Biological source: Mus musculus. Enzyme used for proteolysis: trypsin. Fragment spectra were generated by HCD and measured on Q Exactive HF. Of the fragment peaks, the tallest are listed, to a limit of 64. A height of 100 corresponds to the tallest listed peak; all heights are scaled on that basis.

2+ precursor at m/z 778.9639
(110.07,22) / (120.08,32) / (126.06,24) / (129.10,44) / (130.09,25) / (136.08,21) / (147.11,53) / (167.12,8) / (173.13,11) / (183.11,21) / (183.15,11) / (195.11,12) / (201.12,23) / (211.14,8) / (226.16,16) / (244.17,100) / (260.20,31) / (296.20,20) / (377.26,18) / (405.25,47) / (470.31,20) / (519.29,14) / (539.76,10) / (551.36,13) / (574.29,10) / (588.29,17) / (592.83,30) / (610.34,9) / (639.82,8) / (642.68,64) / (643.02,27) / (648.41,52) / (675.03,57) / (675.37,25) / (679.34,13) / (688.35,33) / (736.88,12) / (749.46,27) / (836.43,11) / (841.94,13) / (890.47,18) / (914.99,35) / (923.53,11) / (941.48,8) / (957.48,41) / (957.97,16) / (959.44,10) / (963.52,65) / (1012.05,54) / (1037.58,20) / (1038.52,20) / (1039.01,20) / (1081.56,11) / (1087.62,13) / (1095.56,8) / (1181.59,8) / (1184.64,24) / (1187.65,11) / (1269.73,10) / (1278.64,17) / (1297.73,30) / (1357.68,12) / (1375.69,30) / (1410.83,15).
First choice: SRLLPVQENFLLK (95%)
Chemical formula: C72H121N19O19
Calculated monoisotopic mass: 1555.9086 Da
Explained intensity: 24%
Bonds covered: 6 of 12
Protein: Calretinin (Calb2, Q08331)
Species: Mus musculus
Neutral mass: 1555.913 Da
Cleavage: one end was not made by the enzyme
Assignments: y1 147.11, y2 260.20, y9 1087.62, b4 470.31, b8 923.53, b9 1037.58, b9²⁺ 519.29, b10 1184.64, b10²⁺ 592.83, b11 1297.73, b12 1410.83, y1-H2O 129.10, y1-NH3 130.09, a11 1269.73, immonium F 120.08